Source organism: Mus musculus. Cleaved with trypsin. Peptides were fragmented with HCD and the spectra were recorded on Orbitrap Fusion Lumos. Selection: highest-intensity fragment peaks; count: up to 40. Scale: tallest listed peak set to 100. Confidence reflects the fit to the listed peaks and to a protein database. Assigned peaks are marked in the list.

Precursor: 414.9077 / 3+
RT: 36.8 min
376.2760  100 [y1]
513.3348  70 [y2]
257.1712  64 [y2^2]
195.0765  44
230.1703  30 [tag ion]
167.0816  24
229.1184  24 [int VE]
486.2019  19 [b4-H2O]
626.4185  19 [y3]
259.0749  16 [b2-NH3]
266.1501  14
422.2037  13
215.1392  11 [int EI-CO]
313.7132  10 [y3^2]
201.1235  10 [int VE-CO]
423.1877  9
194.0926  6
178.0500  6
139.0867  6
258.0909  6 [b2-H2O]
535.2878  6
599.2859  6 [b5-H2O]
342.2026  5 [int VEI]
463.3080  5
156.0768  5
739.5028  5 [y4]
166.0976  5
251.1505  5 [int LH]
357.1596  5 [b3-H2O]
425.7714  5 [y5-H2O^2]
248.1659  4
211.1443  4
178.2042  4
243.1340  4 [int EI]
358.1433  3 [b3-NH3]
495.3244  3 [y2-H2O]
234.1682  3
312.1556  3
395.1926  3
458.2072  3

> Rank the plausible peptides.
{"QM[Oxidation]VEILHK[TMT6plex]": 0.99}

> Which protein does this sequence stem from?
Glutaredoxin-3 (Glrx3, Q9CQM9), residues 166 to 173.

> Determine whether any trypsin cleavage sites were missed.
Count: 0.